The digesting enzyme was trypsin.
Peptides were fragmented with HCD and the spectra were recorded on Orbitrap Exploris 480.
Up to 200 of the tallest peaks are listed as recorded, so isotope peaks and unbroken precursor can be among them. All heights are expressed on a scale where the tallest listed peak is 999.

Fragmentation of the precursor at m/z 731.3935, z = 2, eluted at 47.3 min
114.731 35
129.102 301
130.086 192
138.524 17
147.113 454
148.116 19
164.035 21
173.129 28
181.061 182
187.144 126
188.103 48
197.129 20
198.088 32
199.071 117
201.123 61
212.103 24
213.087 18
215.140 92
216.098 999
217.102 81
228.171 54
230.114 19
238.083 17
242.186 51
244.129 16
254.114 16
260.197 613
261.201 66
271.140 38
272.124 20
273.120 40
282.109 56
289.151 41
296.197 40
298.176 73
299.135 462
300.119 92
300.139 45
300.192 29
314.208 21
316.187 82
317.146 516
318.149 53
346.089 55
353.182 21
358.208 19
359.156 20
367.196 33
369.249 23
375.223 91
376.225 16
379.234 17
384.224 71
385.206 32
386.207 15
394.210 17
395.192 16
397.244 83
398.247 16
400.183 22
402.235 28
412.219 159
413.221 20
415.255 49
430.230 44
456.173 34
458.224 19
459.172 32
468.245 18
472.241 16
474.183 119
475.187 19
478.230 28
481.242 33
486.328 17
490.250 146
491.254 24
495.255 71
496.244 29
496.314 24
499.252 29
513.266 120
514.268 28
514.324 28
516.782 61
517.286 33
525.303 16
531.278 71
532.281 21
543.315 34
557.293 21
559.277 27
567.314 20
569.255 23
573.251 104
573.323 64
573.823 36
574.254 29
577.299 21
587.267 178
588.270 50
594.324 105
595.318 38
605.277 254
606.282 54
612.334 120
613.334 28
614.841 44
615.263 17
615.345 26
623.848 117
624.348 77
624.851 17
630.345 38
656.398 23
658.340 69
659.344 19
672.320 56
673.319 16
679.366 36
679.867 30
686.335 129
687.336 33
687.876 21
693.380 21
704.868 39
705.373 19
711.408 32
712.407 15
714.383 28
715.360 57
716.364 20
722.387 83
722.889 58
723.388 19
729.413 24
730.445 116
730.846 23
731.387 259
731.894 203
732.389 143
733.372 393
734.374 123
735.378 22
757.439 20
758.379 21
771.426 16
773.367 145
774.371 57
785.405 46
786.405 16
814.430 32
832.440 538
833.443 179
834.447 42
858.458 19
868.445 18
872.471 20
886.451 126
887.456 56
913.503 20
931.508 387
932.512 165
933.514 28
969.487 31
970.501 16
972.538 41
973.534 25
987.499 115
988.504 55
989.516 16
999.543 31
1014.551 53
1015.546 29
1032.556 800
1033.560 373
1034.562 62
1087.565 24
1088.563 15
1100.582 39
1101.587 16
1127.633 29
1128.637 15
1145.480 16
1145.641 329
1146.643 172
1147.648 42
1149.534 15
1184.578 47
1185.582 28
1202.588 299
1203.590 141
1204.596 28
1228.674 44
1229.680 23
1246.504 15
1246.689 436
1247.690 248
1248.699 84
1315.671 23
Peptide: SQTLTVVKDDDIK (0.99)
Mods: none
Molecular formula: C62H108N16O24
Calculated monoisotopic mass: 1460.7722 Da
Backbone bonds with an ion: 12 of 12
Order not fixed by the main ion series: none
Assignments:
- y1 +K, 147.11
- y2 +I, 260.20
- y3 +D, 375.22
- y4 +D, 490.25
- y5 +D, 605.28
- y6 +K, 733.37
- y7 +V, 832.44
- y8 +V, 931.51
- y9 +T, 1032.56
- y9^2, 516.78
- y10 +L, 1145.64
- y10^2, 573.32
- y11 +T, 1246.69
- y11^2, 623.85
- y12^2 +Q, 687.88
- b2 +SQ, 216.10
- b3 +T, 317.15
- b4 +L, 430.23
- b5 +T, 531.28
- b6 +V, 630.35
- b7 +V, 729.41
- b9 +KD, 972.54
- b10 +D, 1087.57
- b11 +D, 1202.59
- b12 +I, 1315.67
- b12^2, 658.34
- y1-18, 129.10
- y1-17, 130.09
- y2-18, 242.19
- y4-18, 472.24
- y5-18, 587.27
- y6-18, 715.36
- y7-18, 814.43
- y8-18, 913.50
- y9-18, 1014.55
- y10-18, 1127.63
- y11-18, 1228.67
- y11-18^2, 614.84
- y12-17^2, 679.37
- b2-18, 198.09
- b2-17, 199.07
- b3-18, 299.14
- b3-17, 300.12
- b4-18, 412.22
- b5-18, 513.27
- b6-18, 612.33
- b7-18, 711.41
- b11-18, 1184.58
- a2, 188.10
- a3, 289.15
- a4, 402.24
- prec-18^2, 722.39
- internal-TV-28, 173.13
- internal-TL-28, 187.14
- internal-TL-18, 197.13
- internal-TV, 201.12
- internal-QT-18, 212.10
- internal-TL, 215.14
- internal-VK, 228.17
- internal-QT, 230.11
- internal-KD, 244.13
- internal-LTV-18, 296.20
- internal-TLT-18, 298.18
- internal-TVV, 300.19
- internal-LTV, 314.21
- internal-TLT, 316.19
- internal-DDD, 346.09
- internal-KDD, 359.16
- internal-TLTV, 415.26
- internal-VKDD, 458.22
- internal-DDDI, 459.17
- internal-KDDD, 474.18
- y1 M+1, 148.12
- b2 M+1, 217.10
- y2 M+1, 261.20
- b3-18 M+1, 300.14
- b3 M+1, 318.15
- y3 M+1, 376.23
- b4-18 M+1, 413.22
- internal-KDDD M+1, 475.19
- y4 M+1, 491.25
- b5-18 M+1, 514.27
- y9^2 M+1, 517.29
- b5 M+1, 532.28
- y10^2 M+1, 573.82
- y5-18 M+1, 588.27
- y5 M+1, 606.28
- b6-18 M+1, 613.33
- y11-18^2 M+1, 615.35
- y11^2 M+1, 624.35
- y11^2 M+2, 624.85
- y12-17^2 M+1, 679.87
- b7-18 M+1, 712.41
- y6-18 M+1, 716.36
- prec-18^2 M+1, 722.89
- prec-18^2 M+2, 723.39
- y6 M+1, 734.37
- y6 M+2, 735.38
- y7 M+1, 833.44
- y7 M+2, 834.45
- y8 M+1, 932.51
- y8 M+2, 933.51
- b9 M+1, 973.53
- y9-18 M+1, 1015.55
- y9 M+1, 1033.56
- y9 M+2, 1034.56
- b10 M+1, 1088.56
- y10-18 M+1, 1128.64
- y10 M+1, 1146.64
- y10 M+2, 1147.65
- b11-18 M+1, 1185.58
- b11 M+1, 1203.59
- b11 M+2, 1204.60
- y11-18 M+1, 1229.68
- y11 M+1, 1247.69
- y11 M+2, 1248.70